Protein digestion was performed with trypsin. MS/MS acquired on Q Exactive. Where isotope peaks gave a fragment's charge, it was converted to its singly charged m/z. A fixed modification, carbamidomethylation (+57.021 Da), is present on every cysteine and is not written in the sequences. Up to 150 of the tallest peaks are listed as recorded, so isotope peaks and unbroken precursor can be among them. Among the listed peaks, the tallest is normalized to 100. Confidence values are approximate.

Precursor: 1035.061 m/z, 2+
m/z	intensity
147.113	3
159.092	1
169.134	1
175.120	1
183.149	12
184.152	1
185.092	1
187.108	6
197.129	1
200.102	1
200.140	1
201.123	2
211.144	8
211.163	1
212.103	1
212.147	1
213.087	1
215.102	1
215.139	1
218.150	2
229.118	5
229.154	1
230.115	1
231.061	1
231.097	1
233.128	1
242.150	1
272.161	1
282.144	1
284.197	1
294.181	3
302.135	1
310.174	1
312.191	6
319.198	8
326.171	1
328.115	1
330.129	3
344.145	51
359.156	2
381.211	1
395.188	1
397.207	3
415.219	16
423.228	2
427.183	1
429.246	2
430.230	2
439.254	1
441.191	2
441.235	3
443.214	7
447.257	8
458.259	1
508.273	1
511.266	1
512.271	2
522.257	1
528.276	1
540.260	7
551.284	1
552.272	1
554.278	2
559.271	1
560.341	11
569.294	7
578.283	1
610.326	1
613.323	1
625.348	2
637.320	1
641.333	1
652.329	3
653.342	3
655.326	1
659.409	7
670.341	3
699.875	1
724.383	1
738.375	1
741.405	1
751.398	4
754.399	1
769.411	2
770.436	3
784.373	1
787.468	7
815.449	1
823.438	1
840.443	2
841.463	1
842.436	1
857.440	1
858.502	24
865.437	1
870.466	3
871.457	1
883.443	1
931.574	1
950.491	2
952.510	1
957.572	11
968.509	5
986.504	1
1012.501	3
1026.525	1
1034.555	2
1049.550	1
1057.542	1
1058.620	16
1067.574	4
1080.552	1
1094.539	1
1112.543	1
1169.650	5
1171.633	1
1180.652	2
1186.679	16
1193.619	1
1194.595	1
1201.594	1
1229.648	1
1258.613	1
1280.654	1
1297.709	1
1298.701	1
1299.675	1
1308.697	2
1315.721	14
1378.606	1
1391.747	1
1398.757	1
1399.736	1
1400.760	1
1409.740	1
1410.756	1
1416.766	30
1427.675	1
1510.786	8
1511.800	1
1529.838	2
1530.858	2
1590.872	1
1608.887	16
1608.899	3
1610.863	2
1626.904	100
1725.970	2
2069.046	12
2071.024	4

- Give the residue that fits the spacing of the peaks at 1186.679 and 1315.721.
  The two peaks differ by 129.042; this matches glutamate (E), residue mass 129.043.

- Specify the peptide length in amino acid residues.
  The peptide has 19 residues.

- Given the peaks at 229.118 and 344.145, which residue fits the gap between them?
  The spacing comes out at 115.027. That corresponds to aspartate (D), residue mass 115.027.

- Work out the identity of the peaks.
  147.113 [y1+] | 218.150 [y2+] | 319.198 [y3+] | 447.257 [y4+] | 560.341 [y5+] | 659.409 [y6+] | 787.468 [y7+] | 858.502 [y8+] | 957.572 [y9+] | 1058.620 [y10+] | 1186.679 [y11+] | 1315.721 [y12+] | 1416.766 [y13+] | 1626.904 [y15+] | 1725.970 [y16+] | 229.118 [b2+] | 344.145 [b3+] | 443.214 [b4+] | 754.399 [b7+] | 883.443 [b8+] | 1112.543 [b10+] | 200.140 [y2-H2O+] | 429.246 [y4-H2O+] | 430.230 [y4-NH3+] | 770.436 [y7-NH3+] | 1169.650 [y11-NH3+] | 1297.709 [y12-H2O+] | 1298.701 [y12-NH3+] | 1398.757 [y13-H2O+] | 1399.736 [y13-NH3+] | 1608.899 [y15-H2O+] | 522.257 [b5-H2O+] | 865.437 [b8-H2O+] | 1094.539 [b10-H2O+] | 1194.595 [b11-NH3+] | 201.123 [a2+] | 415.219 [a4+] | 169.134 [int. VP-CO] | 183.149 [int. PI-CO] | 187.108 [int. DV-CO] | 197.129 [int. VP] | 200.102 [int. AQ] | 211.144 [int. PI] | 212.103 [int. QT-H2O] | 213.087 [int. TE-H2O] | 215.102 [int. DV] | 215.139 [int. IT] | 230.115 [int. QT] | 231.061 [int. DD] | 231.097 [int. TE] | 242.150 [int. LQ] | 272.161 [int. TVA] | 294.181 [int. PIT-H2O] | 312.191 [int. PIT] | 330.129 [int. DDV] | 359.156 [int. TEQ] | 427.183 [int. DDVP] | 441.235 [int. PITE] | 569.294 [int. PITEQ] | 670.341 [int. PITEQT] | 184.152 [int. PI-CO iso1] | 212.147 [int. PI iso1]

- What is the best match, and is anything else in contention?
  IDDVPITEQTVAQVLQTAK - 99%

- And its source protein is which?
  Coatomer subunit zeta (NEMVEDRAFT_v1g242166, A7S1D0), residues 156 to 174.